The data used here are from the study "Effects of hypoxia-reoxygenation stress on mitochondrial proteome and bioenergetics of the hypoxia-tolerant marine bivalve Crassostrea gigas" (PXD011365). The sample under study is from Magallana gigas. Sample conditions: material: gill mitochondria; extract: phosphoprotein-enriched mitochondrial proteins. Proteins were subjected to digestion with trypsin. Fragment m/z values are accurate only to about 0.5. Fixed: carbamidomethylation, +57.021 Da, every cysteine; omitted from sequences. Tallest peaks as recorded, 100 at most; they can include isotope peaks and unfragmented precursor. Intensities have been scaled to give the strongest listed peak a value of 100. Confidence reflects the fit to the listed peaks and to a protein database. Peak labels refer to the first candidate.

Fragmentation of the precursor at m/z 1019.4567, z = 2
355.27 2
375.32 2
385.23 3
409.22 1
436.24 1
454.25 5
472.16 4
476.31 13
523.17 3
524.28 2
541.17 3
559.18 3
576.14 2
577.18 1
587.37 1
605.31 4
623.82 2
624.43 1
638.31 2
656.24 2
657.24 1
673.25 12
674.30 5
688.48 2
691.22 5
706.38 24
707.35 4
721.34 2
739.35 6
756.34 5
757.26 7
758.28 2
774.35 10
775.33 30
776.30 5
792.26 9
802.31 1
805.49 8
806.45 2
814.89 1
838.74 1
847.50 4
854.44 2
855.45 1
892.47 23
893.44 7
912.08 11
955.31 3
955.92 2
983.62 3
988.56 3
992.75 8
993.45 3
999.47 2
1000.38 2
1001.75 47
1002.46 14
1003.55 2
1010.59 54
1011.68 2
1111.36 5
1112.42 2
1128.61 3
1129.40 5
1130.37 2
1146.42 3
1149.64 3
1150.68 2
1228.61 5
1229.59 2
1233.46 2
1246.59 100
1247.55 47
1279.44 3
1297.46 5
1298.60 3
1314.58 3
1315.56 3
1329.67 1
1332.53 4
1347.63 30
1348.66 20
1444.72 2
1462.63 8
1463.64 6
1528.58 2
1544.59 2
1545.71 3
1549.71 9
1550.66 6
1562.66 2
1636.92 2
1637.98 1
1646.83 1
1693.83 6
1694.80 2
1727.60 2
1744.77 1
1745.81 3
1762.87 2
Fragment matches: {"375.32": "y3 +VEK", "476.31": "y4 +T", "605.31": "y5 +E", "706.38": "y6 +T", "805.49": "y7 +V", "892.47": "y8 +S", "1149.64": "y10 +QE", "1246.59": "y11 +P", "623.82": "y11++", "1347.63": "y12 +T", "1462.63": "y13 +D", "1549.71": "y14 +S", "1693.83": "y16 +GS", "847.50": "y16++", "912.08": "y17++ +E", "691.22": "b7", "792.26": "b8 +T", "1146.42": "b11 +PQE", "1233.46": "b12 +S", "1332.53": "b13 +V", "1562.66": "b15 +TE", "1228.61": "y11-H2O", "385.23": "b4-NH3", "472.16": "b5-NH3", "559.18": "b6-NH3", "673.25": "b7-H2O", "774.35": "b8-H2O", "1129.40": "b11-NH3", "1314.58": "b13-H2O", "1544.59": "b15-H2O", "1545.71": "b15-NH3", "1745.81": "b17-NH3", "775.33": "y14++ or b8-NH3", "1010.59": "parent-H2O++", "707.35": "y6 isotope", "806.45": "y7 isotope", "893.44": "y8 isotope", "1130.37": "b11-NH3 isotope", "1150.68": "y10 isotope", "1247.55": "y11 isotope", "1348.66": "y12 isotope", "1463.64": "y13 isotope", "1550.66": "y14 isotope", "1694.80": "y16 isotope"}
Proposed sequence: QSEGSSDTPQESVTETVEK
Reliability: very strong
Could also be: none
Molecular formula: C81H132N22O39 | Error: -1.6 ppm | Share of listed intensity explained: 72% | Backbone bonds with an ion: 13 of 18 | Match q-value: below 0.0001 | Precursor neutral mass: 2036.899 Da | Residues whose order the peaks leave open: Q1-S2, G4-S5, Q10-E11, V17-K19